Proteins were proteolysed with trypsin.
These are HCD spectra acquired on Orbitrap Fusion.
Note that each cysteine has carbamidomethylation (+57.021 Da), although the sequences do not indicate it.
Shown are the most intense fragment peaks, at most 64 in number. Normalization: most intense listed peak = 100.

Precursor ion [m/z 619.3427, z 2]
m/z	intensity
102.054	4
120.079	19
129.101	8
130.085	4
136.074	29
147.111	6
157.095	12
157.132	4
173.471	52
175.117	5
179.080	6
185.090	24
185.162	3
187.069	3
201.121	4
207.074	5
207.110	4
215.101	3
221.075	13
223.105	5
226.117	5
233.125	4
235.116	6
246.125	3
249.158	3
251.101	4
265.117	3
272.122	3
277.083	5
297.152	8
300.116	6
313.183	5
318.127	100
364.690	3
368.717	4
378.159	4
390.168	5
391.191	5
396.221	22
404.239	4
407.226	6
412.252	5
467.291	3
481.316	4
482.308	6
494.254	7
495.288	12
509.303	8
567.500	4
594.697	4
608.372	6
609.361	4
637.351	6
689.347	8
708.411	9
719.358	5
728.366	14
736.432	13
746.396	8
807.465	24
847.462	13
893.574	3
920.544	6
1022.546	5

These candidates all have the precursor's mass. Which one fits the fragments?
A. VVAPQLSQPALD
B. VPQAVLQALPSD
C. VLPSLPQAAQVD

B (VPQAVLQALPSD). Tally of matched b and y ions: 2 for A, 8 for B and 1 for C.

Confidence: 99%
Interpreted peaks:
318.127: y3
807.465: b8
396.221: b4
736.432: b7
221.075: y2
495.288: b5
297.152: PQA internal
509.303: PQAVL internal
608.372: b6
300.116: y3-H2O
920.544: b9
313.183: LQA internal
412.252: QAVL internal
467.291: a5